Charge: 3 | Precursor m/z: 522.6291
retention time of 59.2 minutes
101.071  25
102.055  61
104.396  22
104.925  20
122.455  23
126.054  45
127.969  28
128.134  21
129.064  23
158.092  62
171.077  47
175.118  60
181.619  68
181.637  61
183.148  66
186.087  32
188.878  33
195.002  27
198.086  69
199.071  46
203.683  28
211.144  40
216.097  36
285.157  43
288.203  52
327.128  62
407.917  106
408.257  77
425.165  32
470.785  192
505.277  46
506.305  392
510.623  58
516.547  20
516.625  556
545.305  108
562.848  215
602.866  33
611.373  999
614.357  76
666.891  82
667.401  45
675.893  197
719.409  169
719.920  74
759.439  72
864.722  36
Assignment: QSEPLAGLRPTLQR
ID confidence: firm, 99%
Mods: none | Formula: C67H116N22O21 | Theoretical neutral mass: 1564.8685 Da | Error: -2.0 ppm | Bonds covered: 8 of 13 | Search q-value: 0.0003 | Observed mass: 1564.865 Da | Order taken from the database: G7-R9, P10-Q13
Identified fragments:
- a1, 101.071
- imm(E), 102.055
- int. AG, 129.064
- y1-NH3, 158.092
- y1, 175.118
- int. PL-CO, 183.148
- b2-H2O, 198.086
- b2-NH3, 199.071
- int. PL, 211.144
- b2, 216.097
- b3-H2O, 327.128
- y11^3+, 407.917
- b4-NH3, 425.165
- y8^2+, 470.785
- y9^2+, 506.305
- precursor-H2O^3+, 516.625
- y10^2+, 562.848
- y11-NH3^2+, 602.866
- y11^2+, 611.373
- y5, 614.357
- y12-H2O^2+, 666.891
- y12^2+, 675.893
- y13^2+, 719.409

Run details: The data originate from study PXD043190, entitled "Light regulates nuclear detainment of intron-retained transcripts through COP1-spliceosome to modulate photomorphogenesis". The sample was prepared from Arabidopsis thaliana. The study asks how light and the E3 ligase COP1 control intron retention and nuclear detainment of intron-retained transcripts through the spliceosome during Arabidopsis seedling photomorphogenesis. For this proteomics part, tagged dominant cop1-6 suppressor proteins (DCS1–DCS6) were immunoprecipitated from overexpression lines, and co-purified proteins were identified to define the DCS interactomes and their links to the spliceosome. Conditions of this sample: genotype: DCS3 overexpression (HA tag); treatment: immunoprecipitation bait DCS3 (HA tag). Proteins were subjected to digestion with trypsin. The mass spectrometer used was Orbitrap Fusion, with HCD as the fragmentation method.